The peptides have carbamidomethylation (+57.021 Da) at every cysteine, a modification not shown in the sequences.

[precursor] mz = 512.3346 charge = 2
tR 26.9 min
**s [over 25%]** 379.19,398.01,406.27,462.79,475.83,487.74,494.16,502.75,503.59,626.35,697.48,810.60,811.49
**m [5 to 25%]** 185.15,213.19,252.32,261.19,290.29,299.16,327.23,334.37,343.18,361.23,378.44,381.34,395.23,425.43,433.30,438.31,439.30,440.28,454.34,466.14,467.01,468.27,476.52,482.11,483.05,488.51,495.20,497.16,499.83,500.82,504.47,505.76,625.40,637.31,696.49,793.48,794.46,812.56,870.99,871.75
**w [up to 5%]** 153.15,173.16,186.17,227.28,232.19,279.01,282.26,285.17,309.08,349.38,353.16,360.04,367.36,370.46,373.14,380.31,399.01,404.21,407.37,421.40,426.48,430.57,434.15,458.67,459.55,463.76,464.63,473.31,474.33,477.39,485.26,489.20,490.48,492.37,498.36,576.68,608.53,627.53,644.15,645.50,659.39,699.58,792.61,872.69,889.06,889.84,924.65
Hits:
- VLNALK(+6)PEK(+6) - 0.99
Modified residues: a heavy SILAC label on K6 and a heavy SILAC label on K9
Formula: C34[13C]12H82N12O13
Precursor error: +1.9 ppm
Intensity explained: 44%
Neutral mass: 1022.655 Da
Residues the ladder does not order: L5-K6
Peak assignments: 811.49 (y7), 406.27 (y7²⁺), 503.59 (p-H2O²⁺), 462.79 (y8²⁺), 379.19 (y3), 626.35 (y5), 697.48 (y6), 185.15 (a2), 213.19 (b2), 327.23 (b3), 794.46 (y7-NH3), 793.48 (y7-H2O), 299.16 (a3), 361.23 (y3-H2O), 812.56 (y7 isotope), 282.26 (y2), 645.50 (b6), 924.65 (y8), 153.15 (y1)

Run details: The biological material was derived from Mus musculus. Sample conditions: strain: TtT/GF; material: cultured cells; silac mix: vehicle (light) and SB431542 TGFβ receptor I inhibitor (heavy); fraction: fraction 22. Digest: trypsin. Measurements were performed with LTQ Orbitrap as the instrument. Fragment masses are of low resolution, good to about 0.5 m/z.